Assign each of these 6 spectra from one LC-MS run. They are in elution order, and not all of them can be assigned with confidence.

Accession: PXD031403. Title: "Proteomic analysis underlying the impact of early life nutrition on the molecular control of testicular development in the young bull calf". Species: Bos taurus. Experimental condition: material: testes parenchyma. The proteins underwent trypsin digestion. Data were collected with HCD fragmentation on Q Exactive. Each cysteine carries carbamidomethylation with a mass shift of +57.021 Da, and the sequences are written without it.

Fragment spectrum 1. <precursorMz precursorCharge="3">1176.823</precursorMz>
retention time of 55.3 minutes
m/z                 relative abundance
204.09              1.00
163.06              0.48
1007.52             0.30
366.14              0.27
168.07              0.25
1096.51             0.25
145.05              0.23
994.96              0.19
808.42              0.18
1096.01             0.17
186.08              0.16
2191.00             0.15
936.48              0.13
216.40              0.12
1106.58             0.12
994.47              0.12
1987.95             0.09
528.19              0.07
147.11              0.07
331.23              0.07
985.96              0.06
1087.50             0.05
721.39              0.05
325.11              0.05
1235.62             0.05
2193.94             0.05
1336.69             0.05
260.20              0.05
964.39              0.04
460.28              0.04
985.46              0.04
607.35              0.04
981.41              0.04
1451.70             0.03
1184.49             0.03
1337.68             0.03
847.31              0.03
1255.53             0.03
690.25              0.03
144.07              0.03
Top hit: SYATN(HexNAc2Hex7)DTEVAQSNFEALK [0.90]
Formula: C143H226N24O78
Calculated monoisotopic mass: 3527.4456 Da
Assignments: 144.07 [HexNAc fragment oxonium], 147.11 [y(1)], 168.07 [HexNAc-2H2O oxonium], 186.08 [HexNAc-H2O oxonium], 204.09 [HexNAc oxonium], 260.20 [y(2)], 331.23 [y(3)], 366.14 [HexHexNAc oxonium], 460.28 [y(4)], 528.19 [Hex2HexNAc oxonium], 607.35 [y(5)], 721.39 [y(6)], 808.42 [y(7)], 936.48 [y(8)], 964.39 [b(9)-NH3], 981.41 [b(9)], 994.47 [Y0++], 994.96 [Y0++ isotope], 1007.52 [y(9)], 1096.01 [Y1++], 1096.51 [Y1++ isotope], 1106.58 [y(10)], 1235.62 [y(11)], 1451.70 [y(13)], 2191.00 [Y1]

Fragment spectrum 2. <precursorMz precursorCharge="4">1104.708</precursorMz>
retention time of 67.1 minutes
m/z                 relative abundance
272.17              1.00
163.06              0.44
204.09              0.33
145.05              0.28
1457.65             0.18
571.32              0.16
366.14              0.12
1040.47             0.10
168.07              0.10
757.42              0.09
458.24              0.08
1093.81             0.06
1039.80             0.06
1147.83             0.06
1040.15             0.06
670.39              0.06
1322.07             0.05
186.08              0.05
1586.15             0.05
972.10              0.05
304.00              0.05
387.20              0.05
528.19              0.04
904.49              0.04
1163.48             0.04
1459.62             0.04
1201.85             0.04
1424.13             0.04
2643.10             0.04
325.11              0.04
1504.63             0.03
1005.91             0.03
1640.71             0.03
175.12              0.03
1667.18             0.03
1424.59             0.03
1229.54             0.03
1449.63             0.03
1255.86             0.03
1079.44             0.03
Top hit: HNN(HexNAc2Hex8)DTQHIWESDSNEFSVIADPR picked at isotope +2 [0.90]
Formula: C179H273N37O92
Calculated monoisotopic mass: 4412.7821 Da
Species: Bos taurus
Assignments: 168.07 [HexNAc-2H2O oxonium], 175.12 [y(1)], 186.08 [HexNAc-H2O oxonium], 204.09 [HexNAc oxonium], 272.17 [y(2)], 366.14 [HexHexNAc oxonium], 387.20 [y(3)], 458.24 [y(4)], 528.19 [Hex2HexNAc oxonium], 571.32 [y(5)], 670.39 [y(6)], 757.42 [y(7)], 904.49 [y(8)], 972.10 [Y1+++], 1039.80 [Y2+++], 1093.81 [Y3+++], 1147.83 [Y4+++], 1201.85 [Y5+++], 1457.65 [Y1++]

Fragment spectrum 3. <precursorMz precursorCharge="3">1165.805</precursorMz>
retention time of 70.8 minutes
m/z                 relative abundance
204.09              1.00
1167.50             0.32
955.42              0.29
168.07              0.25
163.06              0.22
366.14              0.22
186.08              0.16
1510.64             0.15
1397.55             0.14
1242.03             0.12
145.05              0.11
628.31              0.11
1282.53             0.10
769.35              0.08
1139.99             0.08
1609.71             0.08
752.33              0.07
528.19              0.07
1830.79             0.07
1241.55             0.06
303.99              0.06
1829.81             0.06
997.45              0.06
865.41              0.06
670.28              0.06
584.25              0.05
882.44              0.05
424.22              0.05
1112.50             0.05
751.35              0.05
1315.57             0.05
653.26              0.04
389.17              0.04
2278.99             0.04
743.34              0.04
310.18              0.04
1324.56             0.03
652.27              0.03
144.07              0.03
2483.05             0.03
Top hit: N(HexNAc2Hex5)ATYGYVLDDPDPDDGFNYK [0.90]
Formula: C148H215N25O72
Calculated monoisotopic mass: 3494.3931 Da
Species: Bos taurus
Assignments: 144.07 [HexNAc fragment oxonium], 168.07 [HexNAc-2H2O oxonium], 186.08 [HexNAc-H2O oxonium], 204.09 [HexNAc oxonium], 310.18 [y(2)], 366.14 [HexHexNAc oxonium], 424.22 [y(3)], 528.19 [Hex2HexNAc oxonium], 584.25 [y(10)++], 628.31 [y(5)], 652.27 [b(6)-H2O], 653.26 [b(6)-NH3], 670.28 [b(6)], 743.34 [y(6)], 751.35 [b(7)-H2O], 752.33 [b(7)-NH3], 769.35 [b(7)], 865.41 [b(8)-NH3], 882.44 [b(8)], 955.42 [y(8)], 1112.50 [b(10)], 1139.99 [Y0++], 1167.50 [y(10)], 1241.55 [Y1++], 1282.53 [y(11)], 1397.55 [y(12)], 1510.64 [y(13)], 1609.71 [y(14)], 2278.99 [Y0]

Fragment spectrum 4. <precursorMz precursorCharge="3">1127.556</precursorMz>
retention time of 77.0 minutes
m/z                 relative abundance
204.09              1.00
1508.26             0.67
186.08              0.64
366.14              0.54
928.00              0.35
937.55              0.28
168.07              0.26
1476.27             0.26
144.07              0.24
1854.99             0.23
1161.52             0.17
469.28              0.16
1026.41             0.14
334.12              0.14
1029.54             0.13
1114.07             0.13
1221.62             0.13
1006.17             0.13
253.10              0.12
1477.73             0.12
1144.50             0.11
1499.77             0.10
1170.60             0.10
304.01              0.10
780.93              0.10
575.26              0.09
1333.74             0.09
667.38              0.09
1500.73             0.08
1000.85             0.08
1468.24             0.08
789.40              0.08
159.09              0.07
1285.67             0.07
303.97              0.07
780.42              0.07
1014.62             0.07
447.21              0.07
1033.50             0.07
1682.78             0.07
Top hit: unassigned

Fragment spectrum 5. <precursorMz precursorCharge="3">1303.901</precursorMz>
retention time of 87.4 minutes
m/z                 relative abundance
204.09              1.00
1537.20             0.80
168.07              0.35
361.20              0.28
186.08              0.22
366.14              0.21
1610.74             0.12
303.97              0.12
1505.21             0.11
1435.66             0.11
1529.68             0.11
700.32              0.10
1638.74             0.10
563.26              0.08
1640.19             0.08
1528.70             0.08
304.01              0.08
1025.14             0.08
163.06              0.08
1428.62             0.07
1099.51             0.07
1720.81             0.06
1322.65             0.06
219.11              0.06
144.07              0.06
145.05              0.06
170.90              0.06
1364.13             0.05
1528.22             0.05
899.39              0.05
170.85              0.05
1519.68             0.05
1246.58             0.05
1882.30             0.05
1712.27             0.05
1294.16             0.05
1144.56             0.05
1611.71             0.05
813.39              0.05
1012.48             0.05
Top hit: FAESM(ox)GFINEDLSTNVSQALHSDWR with an N-glycan of about 1038 Da, composition not settled, taking the precursor as the M+1 isotope peak [0.90]
Assignments: 144.07 [HexNAc fragment oxonium], 168.07 [HexNAc-2H2O oxonium], 186.08 [HexNAc-H2O oxonium], 204.09 [HexNAc oxonium], 219.11 [b(2)], 361.20 [y(2)], 366.14 [HexHexNAc oxonium], 563.26 [y(4)], 700.32 [y(5)], 813.39 [y(6)], 899.39 [b(8)], 1012.48 [y(8)], 1025.14 [Y1+++], 1099.51 [y(9)], 1435.66 [Y0++], 1537.20 [Y1++], 1638.74 [Y2++]

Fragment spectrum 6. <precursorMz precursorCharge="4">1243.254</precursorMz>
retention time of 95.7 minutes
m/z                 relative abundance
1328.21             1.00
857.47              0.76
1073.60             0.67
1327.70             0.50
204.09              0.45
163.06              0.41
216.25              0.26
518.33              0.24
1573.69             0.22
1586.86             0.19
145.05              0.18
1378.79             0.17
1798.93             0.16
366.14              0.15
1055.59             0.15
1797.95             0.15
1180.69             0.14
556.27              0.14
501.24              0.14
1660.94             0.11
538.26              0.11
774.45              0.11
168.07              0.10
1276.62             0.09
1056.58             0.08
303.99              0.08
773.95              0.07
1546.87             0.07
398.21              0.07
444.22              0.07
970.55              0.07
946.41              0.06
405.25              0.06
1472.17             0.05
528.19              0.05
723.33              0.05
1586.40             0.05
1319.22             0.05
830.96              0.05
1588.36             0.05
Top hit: none found